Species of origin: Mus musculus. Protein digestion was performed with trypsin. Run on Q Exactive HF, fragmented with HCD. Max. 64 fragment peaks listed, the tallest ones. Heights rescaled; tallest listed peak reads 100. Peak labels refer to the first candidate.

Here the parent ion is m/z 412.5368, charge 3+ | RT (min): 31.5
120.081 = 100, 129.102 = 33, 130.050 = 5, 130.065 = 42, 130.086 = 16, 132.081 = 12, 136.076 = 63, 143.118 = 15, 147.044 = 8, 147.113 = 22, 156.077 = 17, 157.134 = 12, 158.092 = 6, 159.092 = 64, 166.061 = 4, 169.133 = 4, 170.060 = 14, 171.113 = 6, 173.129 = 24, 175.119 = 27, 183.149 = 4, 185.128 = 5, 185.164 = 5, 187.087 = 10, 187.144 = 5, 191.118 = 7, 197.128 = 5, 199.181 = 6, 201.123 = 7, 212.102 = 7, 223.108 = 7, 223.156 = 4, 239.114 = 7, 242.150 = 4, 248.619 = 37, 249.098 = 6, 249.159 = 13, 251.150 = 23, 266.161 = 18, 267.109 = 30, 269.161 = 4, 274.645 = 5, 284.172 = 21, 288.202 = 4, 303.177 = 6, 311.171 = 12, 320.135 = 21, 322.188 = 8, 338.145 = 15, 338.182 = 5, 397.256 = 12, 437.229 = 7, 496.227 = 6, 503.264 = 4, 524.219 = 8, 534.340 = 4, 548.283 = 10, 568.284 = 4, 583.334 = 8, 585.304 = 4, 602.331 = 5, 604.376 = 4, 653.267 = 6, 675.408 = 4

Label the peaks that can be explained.
129.102 (y1-H2O) | 130.086 (y1-NH3) | 147.113 (y1) | 159.092 (Imm-W) | 239.114 (a2) | 249.098 (b2-H2O) | 266.161 (y2-H2O) | 267.109 (b2) | 284.172 (y2) | 320.135 (b3-H2O) | 338.145 (b3) | 397.256 (y3) | 437.229 (internal WLH) | 496.227 (a4) | 524.219 (b4) | 583.334 (y4) | 653.267 (b5)

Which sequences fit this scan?
- HEAWEWLHK | secure, 99%

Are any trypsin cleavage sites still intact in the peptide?
It has none.

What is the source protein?
Acetyl-coenzyme A synthetase 2-like, mitochondrial (Acss1, Q99NB1), residues 415 to 423.

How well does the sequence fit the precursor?
By calculation the m/z is 412.5367, which means an error of +0.2 ppm.

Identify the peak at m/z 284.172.
m/z 284.172 is identified as y2, representing the last 2 residues (HK), charge 1+.